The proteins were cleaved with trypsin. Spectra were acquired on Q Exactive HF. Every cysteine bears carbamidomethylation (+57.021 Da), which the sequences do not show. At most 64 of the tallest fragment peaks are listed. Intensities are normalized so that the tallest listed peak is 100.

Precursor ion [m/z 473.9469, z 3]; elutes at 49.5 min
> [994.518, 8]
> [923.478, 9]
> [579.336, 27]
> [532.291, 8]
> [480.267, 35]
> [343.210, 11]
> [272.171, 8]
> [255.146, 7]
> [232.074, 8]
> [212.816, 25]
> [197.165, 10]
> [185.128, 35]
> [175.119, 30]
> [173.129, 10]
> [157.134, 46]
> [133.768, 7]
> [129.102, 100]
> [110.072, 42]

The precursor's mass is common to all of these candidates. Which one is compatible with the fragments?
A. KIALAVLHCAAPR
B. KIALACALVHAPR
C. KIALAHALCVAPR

B fits best.

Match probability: 99%
Fragment matches: 157.13 internal IA-CO, 110.07 immonium H, 480.27 y4, 185.13 internal IA, 175.12 y1, 579.34 y5, 343.21 y3, 923.48 y8, 232.07 internal AC, 994.52 y9, 272.17 y2, 255.15 y2-NH3